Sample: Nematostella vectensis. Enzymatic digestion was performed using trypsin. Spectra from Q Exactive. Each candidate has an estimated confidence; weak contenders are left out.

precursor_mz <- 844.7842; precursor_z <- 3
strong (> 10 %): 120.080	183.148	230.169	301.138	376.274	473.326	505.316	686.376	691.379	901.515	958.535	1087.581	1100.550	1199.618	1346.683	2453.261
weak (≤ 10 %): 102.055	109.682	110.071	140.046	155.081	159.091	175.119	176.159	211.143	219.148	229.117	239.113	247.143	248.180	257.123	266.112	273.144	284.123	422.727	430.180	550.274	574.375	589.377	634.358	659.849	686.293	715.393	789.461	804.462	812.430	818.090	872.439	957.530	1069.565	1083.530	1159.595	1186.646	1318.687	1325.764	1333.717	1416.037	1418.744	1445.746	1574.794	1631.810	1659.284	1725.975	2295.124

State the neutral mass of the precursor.
A neutral mass of 2531.331 Da follows from (m/z − 1.00728) × 3.

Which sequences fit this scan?
(+229.16)-RGAGDGELDVFVEGPLGEEK(+229.16) 99%

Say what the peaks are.
imm. E (102.055); imm. F (120.080); int. GP (155.081); int. PL-28 (183.148); int. PL (211.143); int. VF-28 (219.148); int. LD (229.117); tag ion (230.169); int. VF (247.143); int. EGP-18 (266.112); int. EGP (284.123); y1 (376.274); y2 (505.316); y3 (634.358); b5 (686.376); y4 (691.379); y5 (804.462); b7 (872.439); y6 (901.515); y7 (958.535); y8-18 (1069.565); b9-17 (1083.530); y8 (1087.581); b9 (1100.550); y9 (1186.646); b10 (1199.618); a11 (1318.687); y10 (1333.717); b11 (1346.683); b12 (1445.746); b13 (1574.794); b14 (1631.810)

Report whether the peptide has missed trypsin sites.
Missed sites: 1, after R1.

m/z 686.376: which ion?
Ion b5 is the peak at m/z 686.376: the first 5 residues (RGAGD), charge 1+.